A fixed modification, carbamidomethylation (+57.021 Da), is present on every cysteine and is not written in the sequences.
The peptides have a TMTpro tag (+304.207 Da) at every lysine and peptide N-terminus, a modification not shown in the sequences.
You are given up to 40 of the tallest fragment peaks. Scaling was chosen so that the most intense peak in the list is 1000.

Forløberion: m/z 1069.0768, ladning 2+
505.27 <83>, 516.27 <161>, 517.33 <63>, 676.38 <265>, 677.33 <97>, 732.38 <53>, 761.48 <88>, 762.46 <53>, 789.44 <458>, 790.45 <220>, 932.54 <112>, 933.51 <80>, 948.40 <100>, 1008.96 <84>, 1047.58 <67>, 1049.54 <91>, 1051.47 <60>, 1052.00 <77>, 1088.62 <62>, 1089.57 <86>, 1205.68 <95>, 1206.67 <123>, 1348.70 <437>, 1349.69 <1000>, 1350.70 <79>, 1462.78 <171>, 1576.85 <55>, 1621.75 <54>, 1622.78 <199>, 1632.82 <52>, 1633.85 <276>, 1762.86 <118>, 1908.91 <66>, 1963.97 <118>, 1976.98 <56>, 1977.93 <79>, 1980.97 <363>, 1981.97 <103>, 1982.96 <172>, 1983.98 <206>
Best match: AEGNLPYGVTVTDVIER (prob. 0.90)
Modified residues: only the fixed ones; Theoretical neutral mass: 2136.1387 Da; Mass error: +0.1 ppm; Matched intensity: 40%; Protein match: TraB protein (KY5_2571, A0A291Q7A6); Location: 305-321; Protein's organism: Streptomyces formicae; Neutral mass: 2136.139 Da; Order taken from the database: A1-E2, G3-N4, P6-Y7, G8-V9, T10-V11, T12-D13, V14-R17
Peak labels: 789.44 = b5 | 1348.70 = y12 | 676.38 = b4 | 790.45 = b5+i | 516.27 = y4 | 932.54 = y8 | 677.33 = b4+i | 1205.68 = b9 | 1049.54 = b7 | 761.48 = a5 | 1089.57 = b8-NH3 | 505.27 = b2 | 933.51 = y8+i | 517.33 = y4+i | 1621.75 = b13 | 732.38 = y6 | 1632.82 = y15

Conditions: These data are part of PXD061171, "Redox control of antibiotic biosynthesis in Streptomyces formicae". Source organism: Streptomyces formicae. Sample conditions: material: whole-cell biomass; medium: SFM agar; time: 5 days growth. The protease here was trypsin. Instrument used: Orbitrap Eclipse. Fragmentation used: CID. MS2 resolution: low (0.5 m/z tolerance).